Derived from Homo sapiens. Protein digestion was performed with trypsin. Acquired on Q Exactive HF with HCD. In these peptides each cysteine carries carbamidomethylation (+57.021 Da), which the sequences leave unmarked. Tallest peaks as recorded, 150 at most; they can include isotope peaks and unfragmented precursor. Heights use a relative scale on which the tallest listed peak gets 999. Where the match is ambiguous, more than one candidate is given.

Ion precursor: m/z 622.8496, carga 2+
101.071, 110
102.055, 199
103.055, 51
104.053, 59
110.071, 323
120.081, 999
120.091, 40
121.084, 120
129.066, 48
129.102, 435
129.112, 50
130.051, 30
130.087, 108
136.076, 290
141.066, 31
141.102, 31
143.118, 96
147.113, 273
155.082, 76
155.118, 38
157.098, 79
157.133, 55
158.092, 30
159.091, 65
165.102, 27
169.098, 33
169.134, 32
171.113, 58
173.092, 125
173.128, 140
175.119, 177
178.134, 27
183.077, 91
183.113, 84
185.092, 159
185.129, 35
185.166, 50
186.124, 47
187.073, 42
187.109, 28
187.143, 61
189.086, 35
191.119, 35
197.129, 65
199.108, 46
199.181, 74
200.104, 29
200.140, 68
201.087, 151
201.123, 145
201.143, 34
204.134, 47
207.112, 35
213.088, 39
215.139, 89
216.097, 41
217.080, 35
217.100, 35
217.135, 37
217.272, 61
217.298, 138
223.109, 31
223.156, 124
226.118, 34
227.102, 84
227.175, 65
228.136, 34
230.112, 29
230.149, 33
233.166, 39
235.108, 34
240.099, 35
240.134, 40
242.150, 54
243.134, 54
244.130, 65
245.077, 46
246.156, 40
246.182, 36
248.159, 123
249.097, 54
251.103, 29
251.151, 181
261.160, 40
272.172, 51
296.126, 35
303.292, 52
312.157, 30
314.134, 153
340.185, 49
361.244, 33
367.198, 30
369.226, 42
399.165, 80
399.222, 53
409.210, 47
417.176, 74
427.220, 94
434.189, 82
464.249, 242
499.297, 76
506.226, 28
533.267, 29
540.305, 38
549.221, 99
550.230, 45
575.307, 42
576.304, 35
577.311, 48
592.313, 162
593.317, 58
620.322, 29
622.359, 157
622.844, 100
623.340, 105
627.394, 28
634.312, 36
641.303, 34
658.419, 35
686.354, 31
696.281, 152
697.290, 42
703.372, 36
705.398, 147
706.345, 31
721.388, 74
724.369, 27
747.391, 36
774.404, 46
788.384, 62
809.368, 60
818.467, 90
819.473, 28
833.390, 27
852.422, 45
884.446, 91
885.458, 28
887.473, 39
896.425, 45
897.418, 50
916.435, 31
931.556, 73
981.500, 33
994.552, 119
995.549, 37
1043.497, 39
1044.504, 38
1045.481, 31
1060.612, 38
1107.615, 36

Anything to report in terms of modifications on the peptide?
No.

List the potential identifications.
SPELLLGAPYGK [0.99]

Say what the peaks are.
147.113 y1 +K, 204.134 y2 +G, 367.198 y3 +Y, 464.249 y4 +P, 592.313 y6 +GA, 705.398 y7 +L, 818.467 y8 +L, 931.556 y9 +L, 1060.612 y10 +E, 185.092 b2 +SP, 314.134 b3 +E, 427.220 b4 +L, 540.305 b5 +L, 129.102 y1-H2O, 130.087 y1-NH3, 186.124 y2-H2O, 187.109 y2-NH3, 296.126 b3-H2O, 409.210 b4-H2O, 157.098 a2, 399.222 a4, 622.844 p²⁺, 226.118 int GAP, 242.150 int LGA, 340.185 int PEL, 102.055 imm E, 136.076 imm Y, 593.317 y6 M+1, 623.340 p²⁺ M+1, 819.473 y8 M+1

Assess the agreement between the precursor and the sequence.
By calculation the m/z is 622.8479, which means an error of +2.7 ppm.

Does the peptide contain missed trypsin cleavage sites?
Missed cleavages: none.

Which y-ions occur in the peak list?
y1, y2, y3, y4, y6, y7, y8, y9 and y10.

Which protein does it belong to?
Cyclin-dependent kinase-like 5 (CDKL5, O76039), residues 179 to 190.